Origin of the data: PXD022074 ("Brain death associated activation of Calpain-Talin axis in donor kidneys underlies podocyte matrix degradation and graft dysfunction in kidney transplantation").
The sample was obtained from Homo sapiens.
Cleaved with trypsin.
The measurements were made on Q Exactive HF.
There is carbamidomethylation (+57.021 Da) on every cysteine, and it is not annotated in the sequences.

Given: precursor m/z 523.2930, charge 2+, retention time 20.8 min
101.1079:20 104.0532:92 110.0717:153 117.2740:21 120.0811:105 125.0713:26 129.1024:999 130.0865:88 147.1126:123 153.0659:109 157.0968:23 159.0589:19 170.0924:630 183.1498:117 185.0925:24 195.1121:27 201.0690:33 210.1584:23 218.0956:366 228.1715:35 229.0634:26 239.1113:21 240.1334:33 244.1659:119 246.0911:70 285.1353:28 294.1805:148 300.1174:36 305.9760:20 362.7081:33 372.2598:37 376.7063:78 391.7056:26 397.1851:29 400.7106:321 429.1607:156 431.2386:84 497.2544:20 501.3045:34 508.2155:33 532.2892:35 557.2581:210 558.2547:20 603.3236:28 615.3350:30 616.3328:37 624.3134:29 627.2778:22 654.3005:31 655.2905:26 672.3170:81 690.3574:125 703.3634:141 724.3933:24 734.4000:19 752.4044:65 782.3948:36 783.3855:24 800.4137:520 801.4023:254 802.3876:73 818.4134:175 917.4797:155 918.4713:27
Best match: KVQSATHFK - 99%
Calculated monoisotopic mass: 1044.5716 Da | Mass error: -0.2 ppm | Matched intensity: 51% | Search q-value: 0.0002 | Order not shown by the fragments: none
Annotated peaks: {"y1": 147.1126, "y2": 294.1805, "y3": 431.2386, "y4": 532.2892, "y5": 603.3236, "y6": 690.3574, "y7": 818.4134, "y8": 917.4797, "b2": 228.1715, "b7": 752.4044, "b7 2+": 376.7063, "y1-H2O": 129.1024, "y1-NH3": 130.0865, "y7-H2O": 800.4137, "y7-H2O 2+": 400.7106, "b2-H2O": 210.1584, "b7-H2O": 734.4000, "a1": 101.1079, "internal SATH": 397.1851, "immonium H": 110.0717, "immonium F": 120.0811}